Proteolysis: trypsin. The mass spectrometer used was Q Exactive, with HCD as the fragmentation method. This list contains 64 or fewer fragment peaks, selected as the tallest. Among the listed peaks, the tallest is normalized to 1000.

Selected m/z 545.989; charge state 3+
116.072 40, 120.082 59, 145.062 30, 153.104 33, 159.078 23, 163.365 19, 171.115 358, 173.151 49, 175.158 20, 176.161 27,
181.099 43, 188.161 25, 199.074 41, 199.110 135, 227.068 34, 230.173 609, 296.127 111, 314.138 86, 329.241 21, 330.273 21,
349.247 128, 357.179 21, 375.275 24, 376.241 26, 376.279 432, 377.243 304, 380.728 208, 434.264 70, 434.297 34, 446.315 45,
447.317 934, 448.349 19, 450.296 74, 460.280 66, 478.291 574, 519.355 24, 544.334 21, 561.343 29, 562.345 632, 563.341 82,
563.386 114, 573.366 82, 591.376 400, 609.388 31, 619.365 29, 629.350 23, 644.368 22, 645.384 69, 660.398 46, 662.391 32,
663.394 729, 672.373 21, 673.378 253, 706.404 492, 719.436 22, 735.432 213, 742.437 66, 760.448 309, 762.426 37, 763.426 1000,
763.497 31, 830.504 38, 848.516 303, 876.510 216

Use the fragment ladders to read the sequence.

The precursor is at m/z 545.989, its charge is 3+, and its neutral mass is 1634.945 Da.

y ladder as read from the C-terminus, with water plus a proton (19.018) as the base:
y1 376.279: +357.261 = K(+229.16)
y2 447.317: +71.038 = A
y3 562.345: +115.028 = D
y4 663.394: +101.049 = T
y5 760.448: +97.054 = P
Delta (MH+ - last y): 875.50 = an unread stretch

The b series is read from the N-terminus and starts from a proton (1.007):
b1 377.243: +376.236 = F with the terminal +229.16
b2 478.291: +101.048 = T
b3 591.376: +113.085 = L/I
b4 706.404: +115.028 = tentatively D
b5 763.426: +57.022 = G
b6 876.510: +113.084 = L/I

What the steps support is (+229.16)-FTL[115.028]GLPTDAK(+229.16); they leave the rest open. I and L are not distinguished.

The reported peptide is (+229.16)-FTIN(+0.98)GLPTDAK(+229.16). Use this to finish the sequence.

N(+0.98) accounts for the 115.028 gap (calc. 115.027).
Whole peptide: calculated 1634.929 Da, measured 1634.945.

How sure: 0.99
Marked peaks:
m/z 763.426: b(5)
m/z 447.317: y(2)
m/z 663.394: y(4)
m/z 562.345: y(3)
m/z 230.173: whole tag
m/z 478.291: b(2)
m/z 706.404: b(4)
m/z 376.279: y(1)
m/z 591.376: b(3)
m/z 171.115: int(GL)
m/z 760.448: y(5)
m/z 377.243: b(1)
m/z 848.516: a(6)
m/z 876.510: b(6)
m/z 735.432: a(5)
m/z 380.728: y(5)++
m/z 199.110: int(PT)
m/z 349.247: a(1)
m/z 563.386: a(3)
m/z 296.127: int(PTD-H2O)
m/z 314.138: int(PTD)
m/z 573.366: b(3)-H2O
m/z 450.296: a(2)
m/z 645.384: y(4)-H2O
m/z 742.437: y(5)-H2O
m/z 460.280: b(2)-H2O
m/z 120.082: immonium F
m/z 181.099: int(PT-H2O)
m/z 544.334: y(3)-H2O